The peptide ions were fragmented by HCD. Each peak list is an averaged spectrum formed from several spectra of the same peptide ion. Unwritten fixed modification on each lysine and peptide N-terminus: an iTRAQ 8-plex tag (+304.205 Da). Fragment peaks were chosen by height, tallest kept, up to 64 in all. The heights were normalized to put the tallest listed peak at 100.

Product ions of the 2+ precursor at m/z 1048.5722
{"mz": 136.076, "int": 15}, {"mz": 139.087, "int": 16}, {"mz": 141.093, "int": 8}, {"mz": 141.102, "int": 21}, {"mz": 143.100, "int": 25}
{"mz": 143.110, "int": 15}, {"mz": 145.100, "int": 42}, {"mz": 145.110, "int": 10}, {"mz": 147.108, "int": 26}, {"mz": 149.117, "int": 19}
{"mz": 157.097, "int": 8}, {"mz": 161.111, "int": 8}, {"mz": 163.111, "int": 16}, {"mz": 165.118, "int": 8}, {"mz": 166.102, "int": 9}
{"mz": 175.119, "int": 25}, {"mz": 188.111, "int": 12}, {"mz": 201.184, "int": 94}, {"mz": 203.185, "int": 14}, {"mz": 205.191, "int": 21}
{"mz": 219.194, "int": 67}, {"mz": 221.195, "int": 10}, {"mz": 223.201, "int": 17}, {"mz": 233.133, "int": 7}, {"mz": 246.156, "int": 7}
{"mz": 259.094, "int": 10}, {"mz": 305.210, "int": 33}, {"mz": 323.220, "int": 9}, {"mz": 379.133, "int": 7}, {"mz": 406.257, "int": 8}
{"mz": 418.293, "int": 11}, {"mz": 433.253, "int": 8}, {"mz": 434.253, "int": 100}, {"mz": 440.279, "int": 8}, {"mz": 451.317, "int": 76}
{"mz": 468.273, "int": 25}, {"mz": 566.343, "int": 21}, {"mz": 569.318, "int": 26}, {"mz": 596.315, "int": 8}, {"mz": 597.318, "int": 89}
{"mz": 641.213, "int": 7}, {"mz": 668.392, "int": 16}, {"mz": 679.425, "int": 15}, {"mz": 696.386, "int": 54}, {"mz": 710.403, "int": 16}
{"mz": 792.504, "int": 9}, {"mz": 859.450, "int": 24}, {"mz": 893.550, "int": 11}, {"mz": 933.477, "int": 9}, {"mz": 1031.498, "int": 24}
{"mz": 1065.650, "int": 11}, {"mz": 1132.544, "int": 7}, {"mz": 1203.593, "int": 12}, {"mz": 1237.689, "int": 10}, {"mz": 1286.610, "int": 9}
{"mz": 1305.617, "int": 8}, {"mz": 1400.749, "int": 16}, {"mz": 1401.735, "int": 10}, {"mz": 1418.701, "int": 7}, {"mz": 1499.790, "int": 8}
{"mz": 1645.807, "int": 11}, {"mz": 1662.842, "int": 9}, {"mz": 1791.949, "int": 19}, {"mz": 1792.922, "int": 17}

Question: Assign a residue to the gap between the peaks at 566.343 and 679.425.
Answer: The step is 113.082; leucine or isoleucine (L/I) has residue mass 113.084 and matches it.

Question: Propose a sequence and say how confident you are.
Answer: {"EYVYGDTATLLDK": "secure"}

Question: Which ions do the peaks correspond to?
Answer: Imm-Y 136.076, tag ion 305.210, a1+ 406.257, b1+ 434.253, y1+ 451.317, y2+ 566.343, a2+ 569.318, b2+ 597.318, a3+ 668.392, y3+ 679.425, b3+ 696.386, y4+ 792.504, b4+ 859.450, y5+ 893.550, b6+ 1031.498, y7+ 1065.650, b7+ 1132.544, b8+ 1203.593, y9+ 1237.689, b9-H2O+ 1286.610, y10+ 1400.749, y10+ isotope 1401.735, y11+ 1499.790, b12+ 1645.807

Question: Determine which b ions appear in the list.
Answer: b1, b2, b3, b4, b6, b7, b8 and b12.

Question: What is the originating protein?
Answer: Anaerobic C4-dicarboxylate transporter DcuB (dcuB, P0ABN9), residues 217 to 229.

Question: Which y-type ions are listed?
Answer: y1, y2, y3, y4, y5, y7, y9, y10 and y11.

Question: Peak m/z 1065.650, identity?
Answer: The identity of the m/z 1065.650 peak is y7+: the last 7 residues (TATLLDK), charge 1+.